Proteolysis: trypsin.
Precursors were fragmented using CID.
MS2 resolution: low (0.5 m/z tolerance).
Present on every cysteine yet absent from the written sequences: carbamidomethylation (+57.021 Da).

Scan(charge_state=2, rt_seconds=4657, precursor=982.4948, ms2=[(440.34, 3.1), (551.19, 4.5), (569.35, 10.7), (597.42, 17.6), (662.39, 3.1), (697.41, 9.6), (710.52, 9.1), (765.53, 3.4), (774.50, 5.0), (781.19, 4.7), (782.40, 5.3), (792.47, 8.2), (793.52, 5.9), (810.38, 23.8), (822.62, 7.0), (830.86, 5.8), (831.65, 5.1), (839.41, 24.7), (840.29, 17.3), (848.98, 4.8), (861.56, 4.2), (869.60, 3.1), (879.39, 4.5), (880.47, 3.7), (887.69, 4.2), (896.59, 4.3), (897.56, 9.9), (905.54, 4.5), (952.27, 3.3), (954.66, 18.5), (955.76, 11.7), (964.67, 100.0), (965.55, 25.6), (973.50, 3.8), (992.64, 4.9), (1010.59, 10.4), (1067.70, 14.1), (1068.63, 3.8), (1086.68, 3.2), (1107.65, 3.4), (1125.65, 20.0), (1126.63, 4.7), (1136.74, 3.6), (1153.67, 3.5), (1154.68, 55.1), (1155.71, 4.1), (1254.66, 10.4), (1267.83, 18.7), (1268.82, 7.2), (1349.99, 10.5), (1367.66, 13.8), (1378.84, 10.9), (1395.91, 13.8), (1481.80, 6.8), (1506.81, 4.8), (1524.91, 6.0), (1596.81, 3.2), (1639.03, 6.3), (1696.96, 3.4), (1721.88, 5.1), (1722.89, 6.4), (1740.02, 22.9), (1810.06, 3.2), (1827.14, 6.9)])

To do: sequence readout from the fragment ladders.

The precursor at m/z 982.4948, charge 2+, has a neutral mass of 1962.975 Da.

y ladder, starting at 19.018 for water plus a proton, read from the C-terminus:
y? 597.42: +578.40 = residues left unassigned
y? 710.52: +113.10 = L/I
y? 839.41: +128.89 = E
y? 954.66: +115.25 = D
y? 1067.70: +113.04 = L/I
y? 1154.68: +86.98 = S
y? 1267.83: +113.15 = L/I
y? 1395.91: +128.08 = K/Q
y? 1524.91: +129.00 = E
y? 1639.03: +114.12 = N
y? 1740.02: +100.99 = T
y? 1827.14: +87.12 = S
Subtract the last y ion from the whole peptide (MH+): 136.84 = H

b fragments, read from the N-terminus, starting with one proton (1.007):
b? 440.34: +439.33 = residues left unassigned
b? 569.35: +129.01 = E
b? 697.41: +128.06 = K/Q
b? 810.38: +112.97 = L/I
b? 897.56: +87.18 = S
b? 1010.59: +113.03 = L/I
b? 1125.65: +115.06 = D
b? 1254.66: +129.01 = E
b? 1367.66: +113.00 = L/I
b? 1481.80: +114.14 = N
b? 1696.96: +215.16 = a gap that fits K/Q + S, or N + T (order open)
The gap from the last b ion to the whole peptide (MH+, less water) is 249.01, which corresponds to residues left unassigned

So far the sequence reads HSTNE(K/Q)LSLDELN<gap 215.16><gap 249.01>, with masses in place of the unread parts. Mass does not tell L from I, so L stands for either.

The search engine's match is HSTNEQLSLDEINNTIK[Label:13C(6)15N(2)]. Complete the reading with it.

NT weighs 215.091, for the gap of 215.16.
IK[Label:13C(6)15N(2)] weighs 249.193, for the gap of 249.01.
Peptide mass: 1962.974 Da (calculated).

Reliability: 0.99
Fragment assignments: 1154.68 y10, 839.41 y7, 810.38 b7, 1740.02 y15, 1125.65 b10, 1267.83 y11, 954.66 y8, 597.42 y5, 840.29 y7 M+1, 1067.70 y9, 1367.66 b12, 1395.91 y12, 955.76 y8 M+1, 1378.84 y12-NH3, 569.35 b5, 1254.66 b11, 1010.59 b9, 897.56 b8, 697.41 b6, 710.52 y6, 792.47 b7-H2O, 1268.82 y11 M+1, 822.62 y7-NH3, 1827.14 y16, 1481.80 b13, 1722.89 y15-NH3, 1639.03 y14, 1524.91 y13, 782.40 a7, 992.64 b9-H2O, 1506.81 y13-H2O, 848.98 b15++, 1126.63 b10 M+1, 551.19 b5-H2O, 861.56 y15-H2O++, 1155.71 y10 M+1, 973.50 precursor-H2O++, 1068.63 y9 M+1, 1136.74 y10-H2O, 1696.96 b15, 1107.65 b10-H2O, 440.34 b4, 869.60 a8